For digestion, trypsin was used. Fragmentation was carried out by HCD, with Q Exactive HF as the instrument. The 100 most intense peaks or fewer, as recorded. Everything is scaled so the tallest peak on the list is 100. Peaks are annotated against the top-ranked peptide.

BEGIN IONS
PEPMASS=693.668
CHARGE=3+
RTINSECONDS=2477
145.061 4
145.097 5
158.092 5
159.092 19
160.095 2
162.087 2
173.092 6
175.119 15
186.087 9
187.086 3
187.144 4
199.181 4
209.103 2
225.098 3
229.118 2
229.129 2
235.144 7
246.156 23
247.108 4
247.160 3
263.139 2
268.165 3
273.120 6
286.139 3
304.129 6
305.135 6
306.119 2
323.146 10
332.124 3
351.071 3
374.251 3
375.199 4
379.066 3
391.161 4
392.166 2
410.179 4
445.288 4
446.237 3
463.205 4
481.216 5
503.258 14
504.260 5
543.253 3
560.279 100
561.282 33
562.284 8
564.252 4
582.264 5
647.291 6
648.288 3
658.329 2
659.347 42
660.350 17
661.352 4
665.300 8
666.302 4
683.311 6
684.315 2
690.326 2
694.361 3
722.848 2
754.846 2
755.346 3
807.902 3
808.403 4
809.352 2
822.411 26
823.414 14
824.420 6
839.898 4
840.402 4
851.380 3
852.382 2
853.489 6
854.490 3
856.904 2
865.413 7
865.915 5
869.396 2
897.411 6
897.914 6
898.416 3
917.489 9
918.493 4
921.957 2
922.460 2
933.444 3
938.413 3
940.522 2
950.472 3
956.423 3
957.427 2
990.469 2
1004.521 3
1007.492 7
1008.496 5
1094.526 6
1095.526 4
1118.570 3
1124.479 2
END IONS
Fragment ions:
a2+	145.097
y1-NH3+	158.092
b2+	173.092
y1+	175.119
b3-H2O+	268.165
y3+	374.251
y4+	445.288
y12-CH4SO++	658.329
y12++	690.326
y13-CH4SO++	722.848
y13++	754.846
y13++ isotope	755.346
y15-CH4SO++	807.902
y15-CH4SO++ isotope	808.403
y15++	839.898
y15++ isotope	840.402
y8-CH4SO+	853.489
y8-CH4SO+ isotope	854.490
y16-CH4SO++	865.413
y16-CH4SO++ isotope	865.915
y16++	897.411
y16++ isotope	897.914
y16++ 2nd isotope	898.416
y8+	917.489
y8+ isotope	918.493
y9-CH4SO+	940.522
y9+	1004.521
y10+	1118.570
Ranking:
  ATIDGLENM[Oxidation]NSPEM[Oxidation]VAAKR, 0.90
Chemical formula: C84H143N25O32S2
Theoretical neutral mass: 2077.9772 Da
Intensity explained: 19%
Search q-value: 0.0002
Residues the ladder does not order: A1-T2, G5-L6, N8-M9, P12-V15, A17-K18